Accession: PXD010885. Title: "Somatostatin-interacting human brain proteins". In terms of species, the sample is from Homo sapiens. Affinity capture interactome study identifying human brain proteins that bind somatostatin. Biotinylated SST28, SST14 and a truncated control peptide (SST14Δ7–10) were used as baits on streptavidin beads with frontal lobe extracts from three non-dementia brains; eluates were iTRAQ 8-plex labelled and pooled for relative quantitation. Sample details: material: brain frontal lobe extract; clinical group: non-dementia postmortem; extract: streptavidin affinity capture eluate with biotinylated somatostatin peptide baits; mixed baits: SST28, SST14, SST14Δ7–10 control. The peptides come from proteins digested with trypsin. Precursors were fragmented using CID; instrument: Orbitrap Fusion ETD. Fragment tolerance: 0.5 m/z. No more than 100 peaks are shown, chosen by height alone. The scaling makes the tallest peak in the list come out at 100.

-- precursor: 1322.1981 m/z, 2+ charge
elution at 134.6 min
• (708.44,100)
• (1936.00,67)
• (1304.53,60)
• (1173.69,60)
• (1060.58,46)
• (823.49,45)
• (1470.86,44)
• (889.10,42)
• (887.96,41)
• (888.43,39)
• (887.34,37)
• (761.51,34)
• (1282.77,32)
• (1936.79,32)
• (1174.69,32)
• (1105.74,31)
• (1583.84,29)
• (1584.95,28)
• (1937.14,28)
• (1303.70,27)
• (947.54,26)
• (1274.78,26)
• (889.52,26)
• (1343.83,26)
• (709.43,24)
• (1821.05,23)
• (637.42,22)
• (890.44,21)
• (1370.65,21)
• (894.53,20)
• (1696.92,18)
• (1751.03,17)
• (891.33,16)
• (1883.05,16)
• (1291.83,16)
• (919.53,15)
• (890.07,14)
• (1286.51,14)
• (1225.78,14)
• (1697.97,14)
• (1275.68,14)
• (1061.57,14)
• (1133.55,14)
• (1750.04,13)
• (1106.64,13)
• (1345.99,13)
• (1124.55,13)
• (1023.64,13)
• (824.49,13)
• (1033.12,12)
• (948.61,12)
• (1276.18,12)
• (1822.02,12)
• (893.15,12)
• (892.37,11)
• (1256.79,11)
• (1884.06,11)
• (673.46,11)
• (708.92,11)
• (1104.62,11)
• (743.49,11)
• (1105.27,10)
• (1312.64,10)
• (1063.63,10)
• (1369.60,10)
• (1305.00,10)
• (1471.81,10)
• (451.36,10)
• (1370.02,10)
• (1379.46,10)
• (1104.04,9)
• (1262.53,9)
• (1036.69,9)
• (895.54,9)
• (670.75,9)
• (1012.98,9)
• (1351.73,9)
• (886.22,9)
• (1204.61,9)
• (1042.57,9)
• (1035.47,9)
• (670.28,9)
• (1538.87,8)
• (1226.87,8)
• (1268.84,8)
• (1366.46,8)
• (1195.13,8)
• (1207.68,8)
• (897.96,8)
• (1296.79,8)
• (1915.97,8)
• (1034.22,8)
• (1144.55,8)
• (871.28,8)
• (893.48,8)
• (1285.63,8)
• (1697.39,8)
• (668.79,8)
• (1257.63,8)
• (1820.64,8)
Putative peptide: (itraq8)-INTQWLLTSGTTEAN(deam)AWK(itraq8)
Chance of being right: 90%
PTMs: an iTRAQ 8-plex tag on the N-terminus, deamidation on N15 and an iTRAQ 8-plex tag on K18; Formula: C105[13C]14H187N29[15N]2O36; Precursor error: -13.2 ppm; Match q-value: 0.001; Protein: Streptavidin (P22629); Location: 128-145; Species: Streptomyces avidinii; Neutral mass: 2642.382 Da; Stretches of unproven order: I1-Q4
Assignments: 451.36 [y1] | 637.42 [y2] | 708.44 [y3] | 823.49 [y4] | 894.53 [y5] | 1023.64 [y6] | 1124.55 [y7] | 1225.78 [y8] | 1282.77 [y9] | 1369.60 [y10] | 1470.86 [y11] | 1583.84 [y12] | 1696.92 [y13] | 1883.05 [y14] | 761.51 [b4] | 947.54 [b5] | 1060.58 [b6] | 1173.69 [b7] | 1274.78 [b8] | 1750.04 [b13] | 1821.05 [b14] | 1936.00 [b15] | 1207.68 [y8-H2O] | 1351.73 [y10-H2O] | 743.49 [b4-H2O] | 1042.57 [b6-H2O] | 1256.79 [b8-H2O] | 1343.83 [b9-H2O] | 919.53 [a5] | 824.49 [y4+i] | 895.54 [y5+i] | 948.61 [b5+i] | 1061.57 [b6+i] | 1174.69 [b7+i] | 1226.87 [y8+i] | 1275.68 [b8+i] | 1471.81 [y11+i] | 1584.95 [y12+i] | 1751.03 [b13+i] | 1822.02 [b14+i] | 1884.06 [y14+i]